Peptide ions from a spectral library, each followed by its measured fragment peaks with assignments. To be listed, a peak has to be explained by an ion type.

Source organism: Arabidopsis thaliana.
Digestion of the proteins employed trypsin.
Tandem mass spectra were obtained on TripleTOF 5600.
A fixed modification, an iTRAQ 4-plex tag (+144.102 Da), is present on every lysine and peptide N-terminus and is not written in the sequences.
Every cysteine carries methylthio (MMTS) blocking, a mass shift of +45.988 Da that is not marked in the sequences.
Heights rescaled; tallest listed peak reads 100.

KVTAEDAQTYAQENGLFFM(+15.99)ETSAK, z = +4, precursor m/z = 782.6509
291.211 100 y1
362.249 84 y2
449.281 89 y3
466.768 74 b6++
516.376 38 b2
550.331 96 y4
617.418 30 b3
661.367 34 y5-H2O
679.373 81 y5
733.887 25 b11++
762.408 26 y6-CH4SO
797.924 23 b12++
817.503 34 b5
826.416 61 y6
909.474 49 y7-CH4SO
932.534 62 b6
973.477 26 y7
1003.565 39 b7
1120.554 39 y8
1131.621 50 b8
1214.657 63 b9-H2O
1232.676 36 b9
1466.779 24 b11
1723.847 24 b13
1894.961 98 b15
2008.033 53 b16
Probability: 0.99

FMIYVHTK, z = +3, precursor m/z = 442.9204
145.111 20 intact tag
291.211 82 y1
292.173 45 b1
374.248 17 y2-H2O
392.261 81 y2
423.217 82 b2
436.918 51 precursor-H2O+++
508.304 45 a3
511.302 25 y3-H2O
529.319 33 y3
536.300 100 b3
699.357 53 b4
798.437 19 b5
Probability: 0.99